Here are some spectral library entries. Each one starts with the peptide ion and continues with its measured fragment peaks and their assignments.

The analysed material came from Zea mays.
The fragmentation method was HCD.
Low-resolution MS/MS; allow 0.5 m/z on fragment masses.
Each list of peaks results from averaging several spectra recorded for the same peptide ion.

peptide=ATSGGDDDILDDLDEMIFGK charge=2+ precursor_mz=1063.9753
'1295.68','100' "y11"
'351.31','90' "y3"
'1182.57','75' "y10"
'270.15','49'
'1218.77','43'
'1217.73','39'
'204.20','39' "y2"
'464.38','38' "y4"
'1525.84','35'
'595.42','35' "y5"
'1296.71','35' "y11 isotope"
'199.13','34'
'1067.61','32' "y9"
'484.31','31'
'701.37','30' "b8-H2O"
'832.45','29' "b9"
'719.35','29' "b8"
'1378.79','28'
'288.18','28'
'244.19','28'
'1524.87','27'
'1183.60','26' "y10 isotope"
'724.51','26' "y6"
'1408.77','25' "y12"
'547.24','25'
'814.43','24' "b9-H2O"
'129.43','23'
'952.58','23' "y8"
'583.39','23'
'839.47','23' "y7"
'1526.84','23'
'529.25','21'
'471.30','21' "b6-H2O"
'485.34','20'
'1216.69','20'
'173.12','20' "b2"
'147.17','19' "y1"
'1219.77','19'
'317.18','18' "b4"
'470.27','18'
Probability correct: 99%

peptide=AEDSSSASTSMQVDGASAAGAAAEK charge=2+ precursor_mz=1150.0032
'1018.54','100' "y12"
'546.32','81' "y6"
'1117.61','63' "y13"
'903.51','63' "y11"
'418.29','57' "y4"
'1463.77','57' "y16"
'617.41','50' "y7"
'1651.84','47' "y18"
'1376.80','47' "y15"
'904.51','42' "y11 isotope"
'1019.58','38' "y12 isotope"
'1245.62','38' "y14"
'688.46','37' "y8"
'1118.66','34' "y13 isotope"
'347.25','34' "y3"
'740.54','32'
'1228.69','30' "y14-NH3"
'1652.90','30' "y18 isotope"
'1464.75','27' "y16 isotope"
'1564.88','27' "y17"
'1377.70','23' "y15 isotope"
'1246.67','21' "y14 isotope"
'1565.84','21' "y17 isotope"
'1275.70','19'
'630.37','19' "b7-H2O"
'846.58','19' "y10"
'489.37','18' "y5"
'618.48','18' "y7 isotope"
'776.62','16'
'1081.60','15'
'870.45','14'
'1054.56','14' "b11"
'905.63','13'
'385.16','12' "b4-H2O"
'343.23','11'
'525.32','11'
'1001.59','10' "y12-NH3"
'483.34','10'
'428.24','9'
'1809.91','9' "y20"
Probability correct: 99%